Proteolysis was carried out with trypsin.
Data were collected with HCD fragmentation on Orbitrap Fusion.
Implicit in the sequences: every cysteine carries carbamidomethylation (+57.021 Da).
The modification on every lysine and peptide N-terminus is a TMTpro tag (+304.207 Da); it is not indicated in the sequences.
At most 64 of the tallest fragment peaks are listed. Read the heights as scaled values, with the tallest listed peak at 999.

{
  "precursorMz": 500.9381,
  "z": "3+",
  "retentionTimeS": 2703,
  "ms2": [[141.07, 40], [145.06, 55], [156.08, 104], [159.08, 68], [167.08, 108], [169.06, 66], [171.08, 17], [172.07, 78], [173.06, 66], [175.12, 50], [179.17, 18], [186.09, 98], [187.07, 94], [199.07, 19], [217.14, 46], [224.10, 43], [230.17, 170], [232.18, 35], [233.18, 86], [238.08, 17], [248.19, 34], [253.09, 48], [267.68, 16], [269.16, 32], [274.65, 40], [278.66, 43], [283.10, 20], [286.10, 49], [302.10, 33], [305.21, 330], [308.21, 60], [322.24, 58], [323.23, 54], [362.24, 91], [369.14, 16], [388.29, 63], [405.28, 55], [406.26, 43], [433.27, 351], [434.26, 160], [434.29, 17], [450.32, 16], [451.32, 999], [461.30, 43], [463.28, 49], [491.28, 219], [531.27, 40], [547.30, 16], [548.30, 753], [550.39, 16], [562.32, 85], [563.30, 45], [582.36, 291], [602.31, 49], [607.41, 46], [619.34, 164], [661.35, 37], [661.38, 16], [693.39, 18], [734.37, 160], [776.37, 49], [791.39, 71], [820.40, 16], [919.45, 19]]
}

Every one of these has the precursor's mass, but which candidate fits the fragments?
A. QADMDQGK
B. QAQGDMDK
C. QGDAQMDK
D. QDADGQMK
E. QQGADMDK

Best fit: D
Ion types: b and y; matched: 3 for A, 2 for B, 2 for C, 8 for D and 2 for E.

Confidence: confident
Fragment matches: 451.32 y1; 548.30 b2; 433.27 b1; 305.21 tag ion; 582.36 y2; 619.34 b3; 734.37 b4; 186.09 internal GQ; 187.07 internal DA; 791.39 b5; 159.08 internal DA-CO; 173.06 internal DG; 145.06 internal DG-CO; 405.28 a1; 602.31 b3-NH3; 531.27 b2-NH3; 302.10 internal DAD; 919.45 b6; 693.39 y3-NH3; 434.29 y1-NH3